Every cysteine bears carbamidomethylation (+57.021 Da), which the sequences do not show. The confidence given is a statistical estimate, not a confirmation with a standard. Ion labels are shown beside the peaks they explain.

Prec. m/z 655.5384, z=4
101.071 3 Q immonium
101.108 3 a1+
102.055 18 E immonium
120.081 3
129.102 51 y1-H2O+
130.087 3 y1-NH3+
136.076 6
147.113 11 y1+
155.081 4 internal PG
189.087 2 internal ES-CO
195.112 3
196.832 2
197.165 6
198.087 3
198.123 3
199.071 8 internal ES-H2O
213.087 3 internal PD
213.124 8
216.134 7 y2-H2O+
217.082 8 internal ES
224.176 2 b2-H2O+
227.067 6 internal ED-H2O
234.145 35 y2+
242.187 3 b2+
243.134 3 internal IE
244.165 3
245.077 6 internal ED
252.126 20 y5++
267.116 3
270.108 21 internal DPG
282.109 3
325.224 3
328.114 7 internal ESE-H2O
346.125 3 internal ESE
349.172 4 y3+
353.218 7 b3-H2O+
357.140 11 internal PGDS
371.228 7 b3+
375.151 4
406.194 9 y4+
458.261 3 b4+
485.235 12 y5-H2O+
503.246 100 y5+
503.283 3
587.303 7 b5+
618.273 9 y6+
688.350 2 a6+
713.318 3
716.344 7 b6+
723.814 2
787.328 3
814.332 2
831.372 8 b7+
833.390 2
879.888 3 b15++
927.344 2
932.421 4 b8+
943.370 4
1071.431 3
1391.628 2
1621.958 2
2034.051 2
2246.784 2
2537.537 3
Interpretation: KIESEEDTNQERSPDNEDPGDSK (99%)
Chemical formula: C103H163N31O49 | Calculated monoisotopic mass: 2618.1216 Da | Precursor error: +1.1 ppm | Matched intensity: 83% | Bond coverage: 14 of 22 | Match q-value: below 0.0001 | From protein: Golgi phosphoprotein 3-like (Golph3l, Q8R088) | Location: 20-42 | Precursor neutral mass: 2618.124 Da | Order not fixed by the main ion series: K1-I2, N9-D15, N16-E17

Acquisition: The analysed material came from Mus musculus. Proteins were proteolysed with trypsin. Precursors were fragmented using HCD.